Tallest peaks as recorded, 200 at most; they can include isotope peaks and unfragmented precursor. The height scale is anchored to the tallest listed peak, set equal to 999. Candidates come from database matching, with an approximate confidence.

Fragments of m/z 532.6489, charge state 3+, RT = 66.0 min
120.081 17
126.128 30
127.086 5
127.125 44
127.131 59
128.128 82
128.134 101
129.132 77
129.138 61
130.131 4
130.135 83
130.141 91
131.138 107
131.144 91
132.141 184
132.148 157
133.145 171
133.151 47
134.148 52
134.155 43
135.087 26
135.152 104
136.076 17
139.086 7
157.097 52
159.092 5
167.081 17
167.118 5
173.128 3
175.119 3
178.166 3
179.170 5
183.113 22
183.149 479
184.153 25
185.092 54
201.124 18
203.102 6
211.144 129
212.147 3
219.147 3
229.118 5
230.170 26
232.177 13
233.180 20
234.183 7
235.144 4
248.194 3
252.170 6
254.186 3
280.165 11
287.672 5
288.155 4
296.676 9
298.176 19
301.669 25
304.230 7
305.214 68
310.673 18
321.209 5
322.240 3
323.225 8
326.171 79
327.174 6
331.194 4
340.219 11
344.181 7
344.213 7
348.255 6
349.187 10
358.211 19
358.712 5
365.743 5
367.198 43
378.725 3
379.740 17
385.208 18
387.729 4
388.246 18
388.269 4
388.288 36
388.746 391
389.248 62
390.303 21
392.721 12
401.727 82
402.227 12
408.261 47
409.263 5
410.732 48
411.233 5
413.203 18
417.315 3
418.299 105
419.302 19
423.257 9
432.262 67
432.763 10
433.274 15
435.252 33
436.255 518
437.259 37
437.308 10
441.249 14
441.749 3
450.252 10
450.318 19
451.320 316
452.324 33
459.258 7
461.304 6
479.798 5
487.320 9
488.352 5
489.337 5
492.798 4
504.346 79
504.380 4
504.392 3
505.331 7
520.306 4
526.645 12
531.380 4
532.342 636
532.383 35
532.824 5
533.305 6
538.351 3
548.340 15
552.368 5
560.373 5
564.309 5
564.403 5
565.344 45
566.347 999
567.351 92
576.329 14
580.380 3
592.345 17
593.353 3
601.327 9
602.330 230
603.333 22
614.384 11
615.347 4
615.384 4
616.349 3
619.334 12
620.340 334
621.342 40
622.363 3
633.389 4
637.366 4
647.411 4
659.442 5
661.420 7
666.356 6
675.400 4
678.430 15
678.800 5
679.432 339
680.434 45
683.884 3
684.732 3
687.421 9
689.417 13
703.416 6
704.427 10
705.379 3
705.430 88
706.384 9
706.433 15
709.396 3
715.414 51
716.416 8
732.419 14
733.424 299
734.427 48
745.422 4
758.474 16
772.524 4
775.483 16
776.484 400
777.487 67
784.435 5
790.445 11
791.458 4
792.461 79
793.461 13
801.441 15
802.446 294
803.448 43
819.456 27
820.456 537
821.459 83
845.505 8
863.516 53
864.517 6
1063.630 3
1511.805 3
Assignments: 126.128 (reporter ion) | 127.125 (reporter ion) | 127.131 (reporter ion) | 128.128 (reporter ion) | 128.134 (reporter ion) | 129.132 (reporter ion) | 129.138 (reporter ion) | 130.131 (reporter ion) | 130.135 (reporter ion) | 130.141 (reporter ion) | 131.138 (reporter ion) | 131.144 (reporter ion) | 132.141 (reporter ion) | 132.148 (reporter ion) | 133.145 (reporter ion) | 133.151 (reporter ion) | 134.148 (reporter ion) | 134.155 (reporter ion) | 135.152 (reporter ion) | 157.097 (int PS-CO) | 167.081 (int PS-H2O) | 173.128 (int SL-CO) | 183.113 (int SL-H2O) | 183.149 (int PI-CO) | 184.153 (int PI-CO 13C) | 185.092 (int PS) | 201.124 (int SL) | 211.144 (int PI) | 212.147 (int PI 13C) | 229.118 (int ID) | 280.165 (int PSL-H2O) | 288.155 (int SLS) | 298.176 (int PSL) | 305.214 (cleaved tag) | 326.171 (int PID) | 327.174 (int PID 13C) | 340.219 (y3++) | 379.740 (y4-H2O++) | 385.208 (int PSLS) | 388.746 (y4++) | 389.248 (y4++ 13C) | 408.261 (a1+) | 409.263 (a1+ 13C) | 413.203 (int SPID) | 423.257 (y5-H2O++) | 432.262 (y5++) | 432.763 (y5++ 13C) | 436.255 (b1+) | 437.259 (b1+ 13C) | 451.320 (y1+) | 452.324 (y1+ 13C) | 479.798 (y6-H2O++) | 526.645 (precursor-H2O+++) | 548.340 (y2-H2O+) | 566.347 (y2+) | 567.351 (y2+ 13C) | 592.345 (a3+) | 593.353 (a3+ 13C) | 602.330 (b3-H2O+) | 603.333 (b3-H2O+ 13C) | 620.340 (b3+) | 621.342 (b3+ 13C) | 661.420 (y3-H2O+) | 679.432 (y3+) | 680.434 (y3+ 13C) | 705.430 (a4+) | 706.433 (a4+ 13C) | 715.414 (b4-H2O+) | 716.416 (b4-H2O+ 13C) | 733.424 (b4+) | 734.427 (b4+ 13C) | 758.474 (y4-H2O+) | 776.484 (y4+) | 777.487 (y4+ 13C) | 792.461 (a5+) | 793.461 (a5+ 13C) | 802.446 (b5-H2O+) | 803.448 (b5-H2O+ 13C) | 820.456 (b5+) | 821.459 (b5+ 13C) | 845.505 (y5-H2O+) | 863.516 (y5+) | 864.517 (y5+ 13C) | 1063.630 (y7+)
Top hit: (+304.21)-MPSLSPIDK(+304.21)
Confidence: 0.99
Lower-ranked matches: none found
Modifications: a TMTpro tag on the N-terminus and a TMTpro tag on K9 | Molecular formula: C59[13C]14H124N12[15N]4O20S | Precursor mass error: -0.1 ppm | Share of listed intensity explained: 81% | Backbone bonds with an ion: 8 of 8 | Protein match: Unconventional myosin-Ib (Myo1b, P46735) | Residues: 860-868 | Order not fixed by the main ion series: none

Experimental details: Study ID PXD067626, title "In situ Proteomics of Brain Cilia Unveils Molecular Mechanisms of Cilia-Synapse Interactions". In terms of species, the sample is from Mus musculus. The sample: extract: streptavidin-enriched biotinylated proteins; fraction: fraction 8. Protein digestion was performed with trypsin. Acquired with HCD fragmentation.